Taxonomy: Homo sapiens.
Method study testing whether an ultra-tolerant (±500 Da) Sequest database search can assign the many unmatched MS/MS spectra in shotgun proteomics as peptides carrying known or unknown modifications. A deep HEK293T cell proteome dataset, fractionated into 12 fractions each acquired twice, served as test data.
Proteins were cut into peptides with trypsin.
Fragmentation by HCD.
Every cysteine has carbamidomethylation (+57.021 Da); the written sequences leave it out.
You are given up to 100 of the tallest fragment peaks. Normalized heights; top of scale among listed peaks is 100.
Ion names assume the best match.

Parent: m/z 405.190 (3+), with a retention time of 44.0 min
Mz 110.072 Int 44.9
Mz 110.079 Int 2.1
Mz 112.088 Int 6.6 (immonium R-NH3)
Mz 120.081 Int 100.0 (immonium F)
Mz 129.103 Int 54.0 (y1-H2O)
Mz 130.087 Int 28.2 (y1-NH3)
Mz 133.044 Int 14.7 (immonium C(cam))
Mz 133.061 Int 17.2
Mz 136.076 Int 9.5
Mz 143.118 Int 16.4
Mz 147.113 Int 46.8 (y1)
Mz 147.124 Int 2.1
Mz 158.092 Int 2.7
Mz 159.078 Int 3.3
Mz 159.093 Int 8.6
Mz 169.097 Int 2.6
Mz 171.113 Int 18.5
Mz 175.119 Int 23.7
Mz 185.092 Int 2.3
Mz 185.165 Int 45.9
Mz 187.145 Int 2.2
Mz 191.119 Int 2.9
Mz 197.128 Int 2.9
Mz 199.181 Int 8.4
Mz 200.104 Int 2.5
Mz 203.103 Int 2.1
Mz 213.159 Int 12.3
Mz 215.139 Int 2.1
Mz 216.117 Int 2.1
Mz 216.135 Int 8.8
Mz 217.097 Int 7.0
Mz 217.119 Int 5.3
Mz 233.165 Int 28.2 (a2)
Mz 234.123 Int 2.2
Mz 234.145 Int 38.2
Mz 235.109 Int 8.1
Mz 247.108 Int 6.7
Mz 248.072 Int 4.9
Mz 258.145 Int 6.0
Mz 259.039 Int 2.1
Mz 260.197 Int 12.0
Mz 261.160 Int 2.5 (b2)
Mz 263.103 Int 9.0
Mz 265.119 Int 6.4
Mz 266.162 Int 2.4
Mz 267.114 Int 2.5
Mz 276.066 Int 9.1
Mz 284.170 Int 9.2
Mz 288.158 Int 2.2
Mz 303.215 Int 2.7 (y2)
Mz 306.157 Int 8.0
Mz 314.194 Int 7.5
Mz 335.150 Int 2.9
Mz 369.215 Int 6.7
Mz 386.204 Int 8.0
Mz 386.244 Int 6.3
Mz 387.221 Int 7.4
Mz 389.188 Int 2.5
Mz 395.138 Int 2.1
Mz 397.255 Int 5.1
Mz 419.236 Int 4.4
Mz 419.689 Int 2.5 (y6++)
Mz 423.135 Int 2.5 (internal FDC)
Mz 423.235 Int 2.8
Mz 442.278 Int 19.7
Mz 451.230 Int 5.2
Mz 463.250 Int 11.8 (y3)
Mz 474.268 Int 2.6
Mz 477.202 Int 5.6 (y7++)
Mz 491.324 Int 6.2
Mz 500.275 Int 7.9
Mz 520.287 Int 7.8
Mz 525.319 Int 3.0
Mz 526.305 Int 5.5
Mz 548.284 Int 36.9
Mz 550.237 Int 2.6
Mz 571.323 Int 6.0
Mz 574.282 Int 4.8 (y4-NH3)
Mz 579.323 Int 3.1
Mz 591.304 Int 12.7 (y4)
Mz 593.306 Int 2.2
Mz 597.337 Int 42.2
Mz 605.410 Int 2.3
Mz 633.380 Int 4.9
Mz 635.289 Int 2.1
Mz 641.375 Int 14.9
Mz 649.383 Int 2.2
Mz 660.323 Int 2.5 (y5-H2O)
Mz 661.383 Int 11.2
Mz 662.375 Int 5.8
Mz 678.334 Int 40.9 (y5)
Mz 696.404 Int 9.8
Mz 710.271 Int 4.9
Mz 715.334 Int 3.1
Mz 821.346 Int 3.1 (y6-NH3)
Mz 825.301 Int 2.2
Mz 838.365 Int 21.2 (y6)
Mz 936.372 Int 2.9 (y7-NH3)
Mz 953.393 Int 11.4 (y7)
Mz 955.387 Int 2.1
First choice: LFDCSQCRK
Assignment confidence: 90%
Calculated monoisotopic mass: 1212.5380 Da
Explained intensity: 38%
Organism: Homo sapiens
Observed mass: 1212.548 Da
Stretches of unproven order: L1-F2